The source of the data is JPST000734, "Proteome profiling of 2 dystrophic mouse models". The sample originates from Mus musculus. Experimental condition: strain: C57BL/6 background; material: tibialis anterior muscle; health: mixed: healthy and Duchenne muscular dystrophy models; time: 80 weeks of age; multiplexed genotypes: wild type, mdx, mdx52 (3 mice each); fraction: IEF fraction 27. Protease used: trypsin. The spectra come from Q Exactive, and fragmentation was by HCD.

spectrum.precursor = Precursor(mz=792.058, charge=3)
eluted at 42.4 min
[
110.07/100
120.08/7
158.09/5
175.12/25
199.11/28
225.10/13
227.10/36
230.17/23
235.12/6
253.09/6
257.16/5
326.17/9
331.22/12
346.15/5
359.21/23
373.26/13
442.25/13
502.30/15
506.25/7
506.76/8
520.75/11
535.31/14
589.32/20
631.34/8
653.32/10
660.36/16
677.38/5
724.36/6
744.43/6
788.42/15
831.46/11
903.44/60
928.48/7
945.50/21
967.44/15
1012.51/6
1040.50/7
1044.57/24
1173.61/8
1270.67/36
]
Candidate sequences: {"(+229.16)-EM(+15.99)FAQDHPEVNSLEEVVR": "99%"}
PTMs: a TMT 6/10/11-plex tag on the N-terminus and oxidation on M2 | Formula: C99[13C]4H161N26[15N]O35S | Cleavages seen: 15 of 17 | Protein: NADP-dependent malic enzyme, mitochondrial (Me3, Q8BMF3) | Position in protein: 387-404 | Species: Mus musculus
Labelled peaks:
[
110.07/100 imm. H
120.08/7 imm. F
158.09/5 y_1-NH3
175.12/25 y_1
199.11/28 internal-PE-CO
225.10/13 internal-DH-CO
227.10/36 internal-PE
230.17/23 tag ion
235.12/6 internal-HP
253.09/6 internal-DH
257.16/5 y_2-NH3
326.17/9 internal-PEV
331.22/12 a_1
346.15/5 unknown
359.21/23 b_1
373.26/13 y_3
442.25/13 b_2-CH4SO
502.30/15 y_4
506.25/7 b_2
506.76/8 unknown
520.75/11 unknown
535.31/14 unknown
589.32/20 b_3-CH4SO
631.34/8 y_5
653.32/10 b_3
660.36/16 b_4-CH4SO
677.38/5 unknown
724.36/6 b_4
744.43/6 y_6
788.42/15 b_5-CH4SO
831.46/11 y_7
903.44/60 b_6-CH4SO
928.48/7 y_8-NH3
945.50/21 y_8
967.44/15 b_6
1012.51/6 unknown
1040.50/7 b_7-CH4SO
1044.57/24 y_9
1173.61/8 y_10
1270.67/36 y_11
]